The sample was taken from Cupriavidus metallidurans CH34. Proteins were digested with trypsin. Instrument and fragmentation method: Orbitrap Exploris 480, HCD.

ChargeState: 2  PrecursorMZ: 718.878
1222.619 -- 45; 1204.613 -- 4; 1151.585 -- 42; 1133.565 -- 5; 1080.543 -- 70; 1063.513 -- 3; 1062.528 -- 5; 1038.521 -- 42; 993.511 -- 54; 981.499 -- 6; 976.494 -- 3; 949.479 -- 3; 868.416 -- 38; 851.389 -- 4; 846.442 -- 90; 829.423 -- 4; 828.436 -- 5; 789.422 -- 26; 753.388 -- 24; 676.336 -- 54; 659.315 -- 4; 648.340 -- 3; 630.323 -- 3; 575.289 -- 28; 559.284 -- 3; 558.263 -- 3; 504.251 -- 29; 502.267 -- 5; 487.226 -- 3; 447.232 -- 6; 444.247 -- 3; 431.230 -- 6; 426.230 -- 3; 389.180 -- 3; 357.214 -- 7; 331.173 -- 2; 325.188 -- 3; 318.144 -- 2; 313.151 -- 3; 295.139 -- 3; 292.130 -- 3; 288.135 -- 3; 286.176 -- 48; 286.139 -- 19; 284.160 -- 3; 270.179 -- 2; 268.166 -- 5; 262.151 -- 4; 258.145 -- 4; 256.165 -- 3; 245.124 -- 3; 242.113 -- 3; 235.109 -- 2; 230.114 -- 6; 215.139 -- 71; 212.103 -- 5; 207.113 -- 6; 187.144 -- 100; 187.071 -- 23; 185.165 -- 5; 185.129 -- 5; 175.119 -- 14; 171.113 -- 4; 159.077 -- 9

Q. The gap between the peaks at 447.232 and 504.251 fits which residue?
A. They sit 57.019 apart, and that matches glycine (G) (residue mass 57.021).

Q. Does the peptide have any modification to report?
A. No, none to report.

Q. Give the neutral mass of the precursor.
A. 1435.741 Da, i.e. (m/z − 1.00728) × 2.

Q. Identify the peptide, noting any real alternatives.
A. {"TLAASFGLTAGGQSR": "secure"}

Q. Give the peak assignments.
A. internal-AS (159.08); internal-GL (171.11); y1 (175.12); internal-LA (185.13); a2 (187.14); internal-SF-28 (207.11); internal-AAS-18 (212.10); b2 (215.14); internal-AAS (230.11); internal-SF (235.11); y2-17 (245.12); internal-LAA (256.17); y2 (262.15); b3-18 (268.17); b3 (286.18); internal-SFG (292.13); b4 (357.21); b5-18 (426.23); b5 (444.25); y4 (447.23); y5-17 (487.23); y5 (504.25); y6-17 (558.26); y6 (575.29); b7-18 (630.32); b7 (648.34); y7-17 (659.32); y7 (676.34); y8 (789.42); y9-18 (828.44); y9-17 (829.42); y9 (846.44); y10-17 (976.49); y10 (993.51); y11-18 (1062.53); y11-17 (1063.51); y11 (1080.54); y12-18 (1133.57); y12 (1151.59); y13-18 (1204.61); y13 (1222.62)

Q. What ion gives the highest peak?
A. m/z 187.144 = a2; the first 2 residues (TL), charge 1+, minus CO.

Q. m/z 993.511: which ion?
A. The signal at m/z 993.511 corresponds to y10, namely the last 10 residues (FGLTAGGQSR), charge 1+.

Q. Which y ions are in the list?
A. y1, y2, y4, y5, y6, y7, y8, y9, y10, y11, y12 and y13.